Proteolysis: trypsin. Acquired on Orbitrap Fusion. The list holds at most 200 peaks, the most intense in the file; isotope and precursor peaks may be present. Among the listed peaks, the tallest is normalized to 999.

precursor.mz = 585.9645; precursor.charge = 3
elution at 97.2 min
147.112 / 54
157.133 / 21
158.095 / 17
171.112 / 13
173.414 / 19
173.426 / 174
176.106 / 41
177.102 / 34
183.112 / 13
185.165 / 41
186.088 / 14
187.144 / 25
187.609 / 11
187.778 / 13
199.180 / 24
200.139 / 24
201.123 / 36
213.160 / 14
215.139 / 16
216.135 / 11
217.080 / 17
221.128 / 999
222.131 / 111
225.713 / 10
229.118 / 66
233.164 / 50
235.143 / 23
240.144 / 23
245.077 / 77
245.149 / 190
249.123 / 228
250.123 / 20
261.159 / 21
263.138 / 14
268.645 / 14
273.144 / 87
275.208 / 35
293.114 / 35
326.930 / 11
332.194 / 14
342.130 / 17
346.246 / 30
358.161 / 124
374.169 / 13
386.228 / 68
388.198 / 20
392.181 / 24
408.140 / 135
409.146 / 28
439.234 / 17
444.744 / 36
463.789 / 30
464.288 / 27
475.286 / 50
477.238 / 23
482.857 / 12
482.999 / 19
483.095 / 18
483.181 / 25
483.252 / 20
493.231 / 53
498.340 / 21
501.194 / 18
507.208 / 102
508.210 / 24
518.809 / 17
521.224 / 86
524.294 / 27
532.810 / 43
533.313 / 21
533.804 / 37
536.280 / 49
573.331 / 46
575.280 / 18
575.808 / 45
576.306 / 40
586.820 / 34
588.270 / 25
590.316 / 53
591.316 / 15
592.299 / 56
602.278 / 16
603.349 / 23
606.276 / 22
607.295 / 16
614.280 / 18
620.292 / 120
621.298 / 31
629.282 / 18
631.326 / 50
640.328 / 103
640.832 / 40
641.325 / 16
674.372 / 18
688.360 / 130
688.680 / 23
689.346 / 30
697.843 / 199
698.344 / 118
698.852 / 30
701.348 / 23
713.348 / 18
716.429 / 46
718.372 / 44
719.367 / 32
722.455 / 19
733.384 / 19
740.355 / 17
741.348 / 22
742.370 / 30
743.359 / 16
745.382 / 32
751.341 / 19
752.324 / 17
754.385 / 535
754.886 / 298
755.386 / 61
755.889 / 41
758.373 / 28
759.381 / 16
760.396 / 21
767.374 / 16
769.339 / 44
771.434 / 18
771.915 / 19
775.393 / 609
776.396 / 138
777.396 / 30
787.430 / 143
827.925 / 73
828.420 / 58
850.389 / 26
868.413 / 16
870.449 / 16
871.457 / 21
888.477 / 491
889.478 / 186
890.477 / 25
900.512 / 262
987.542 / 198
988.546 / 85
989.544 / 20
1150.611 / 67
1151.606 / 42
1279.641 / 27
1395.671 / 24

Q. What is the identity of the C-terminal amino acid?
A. Lysine (K).

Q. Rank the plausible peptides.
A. TFLDEYVIGQDEAKK
Confidence: very strong, 99%
Other candidates: none close

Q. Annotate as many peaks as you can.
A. a2 = 221.128, y7 = 775.393, y13^2 = 754.385, y8 = 888.477, y13^2 isotope = 754.886, b2 = 249.123, y12^2 = 697.843, y9 = 987.542, y8 isotope = 889.478, y7 isotope = 776.396, DEY internal = 408.140, LDE internal = 358.161, y12^2 isotope = 698.344, a2 isotope = 222.131, y11^2 = 640.328, DEYV internal = 507.208, LDEY internal = 521.224, y9 isotope = 988.546, DE internal = 245.077, y14^2 = 827.925, y10 = 1150.611, LD internal = 229.118, y13^2 2nd isotope = 755.386, y14^2 isotope = 828.420, y1 = 147.112, y5 = 590.316, FL-CO internal = 233.164, y11-H2O^2 = 631.326, y4 = 475.286, y10^2 = 575.808, b6 = 769.339, y6 = 718.372, y10 isotope = 1151.606, VI-CO internal = 185.165, y13^2 3rd isotope = 755.889, y11^2 isotope = 640.832, y10^2 isotope = 576.306, y8^2 = 444.744, LD-CO internal = 201.123, y2 = 275.208, EY internal = 293.114, y13-H2O^2 = 745.382, y7 2nd isotope = 777.396, y3 = 346.246, DEY internal isotope = 409.146, y7-NH3 = 758.373, y11 = 1279.641, b7-H2O = 850.389, b5-H2O = 588.270, y8 2nd isotope = 890.477, DEYV internal isotope = 508.210, AK internal = 200.139, EYV internal = 392.181, y6-NH3 = 701.348, YV-CO internal = 235.143, b4 = 477.238, b5 = 606.276, a6 = 741.348, y8-NH3 = 871.457, FL internal = 261.159, y9 2nd isotope = 989.544, y7^2 = 388.198, DE-CO internal = 217.080, b7 = 868.413, y7-NH3 isotope = 759.381, y5 isotope = 591.316, GQ internal = 186.088, VI internal = 213.160, YV internal = 263.138, EYV-H2O internal = 374.169, IG internal = 171.112

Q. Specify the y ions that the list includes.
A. y1, y2, y3, y4, y5, y6, y7, y8, y9, y10, y11, y12, y13 and y14.